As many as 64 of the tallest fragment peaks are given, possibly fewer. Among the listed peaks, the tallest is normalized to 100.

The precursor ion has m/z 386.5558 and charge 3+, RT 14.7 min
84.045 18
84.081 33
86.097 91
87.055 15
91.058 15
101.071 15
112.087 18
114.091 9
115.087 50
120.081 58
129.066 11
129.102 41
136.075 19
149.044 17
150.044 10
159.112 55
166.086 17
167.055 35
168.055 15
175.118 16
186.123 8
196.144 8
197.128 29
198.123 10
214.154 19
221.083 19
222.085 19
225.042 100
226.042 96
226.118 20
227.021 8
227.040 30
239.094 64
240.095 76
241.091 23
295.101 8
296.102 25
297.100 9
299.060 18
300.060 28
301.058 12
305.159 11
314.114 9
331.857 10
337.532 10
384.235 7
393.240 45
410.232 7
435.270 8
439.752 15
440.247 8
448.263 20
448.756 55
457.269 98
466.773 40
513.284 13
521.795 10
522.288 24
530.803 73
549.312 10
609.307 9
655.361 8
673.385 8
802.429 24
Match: PQINRNIRF
Estimated confidence: 0.98
PTMs: none | Theoretical neutral mass: 1156.6465 Da | Precursor error: -0.8 ppm | Intensity explained: 27% | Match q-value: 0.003 | Neutral mass: 1156.646 Da | Order not shown by the fragments: N4-R5, I7-R8
Peak assignments:
84.045 18 immonium Q-NH3
84.081 33 ?
86.097 91 immonium L/I
87.055 15 immonium N
91.058 15 ?
101.071 15 immonium Q
112.087 18 immonium R-NH3
114.091 9 ?
115.087 50 ?
120.081 58 immonium F
129.066 11 ?
129.102 41 ?
136.075 19 ?
149.044 17 ?
150.044 10 ?
159.112 55 ?
166.086 17 y1
167.055 35 ?
168.055 15 ?
175.118 16 ?
186.123 8 ?
196.144 8 ?
197.128 29 ?
198.123 10 a2
214.154 19 ?
221.083 19 ?
222.085 19 ?
225.042 100 ?
226.042 96 ?
226.118 20 b2
227.021 8 ?
227.040 30 ?
239.094 64 ?
240.095 76 ?
241.091 23 ?
295.101 8 ?
296.102 25 ?
297.100 9 ?
299.060 18 ?
300.060 28 ?
301.058 12 ?
305.159 11 y2-NH3
314.114 9 ?
331.857 10 ?
337.532 10 ?
384.235 7 internal INR
393.240 45 ?
410.232 7 y6++
435.270 8 y3
439.752 15 ?
440.247 8 ?
448.263 20 ?
448.756 55 ?
457.269 98 ?
466.773 40 y7++
513.284 13 ?
521.795 10 ?
522.288 24 y8-NH3++
530.803 73 y8++
549.312 10 y4
609.307 9 ?
655.361 8 ?
673.385 8 ?
802.429 24 y6-NH3

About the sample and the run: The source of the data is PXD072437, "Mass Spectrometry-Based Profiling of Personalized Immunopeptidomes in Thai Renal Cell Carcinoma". The origin of the sample is Homo sapiens. Recorded for this sample: material: kidney tumour tissue; clinical group: renal cell carcinoma; extract: HLA class I immunopeptides (W6/32 immunoprecipitation); fraction: 2. Take into account that no protease digestion was applied to these peptides. The peptides were measured on Q Exactive HF.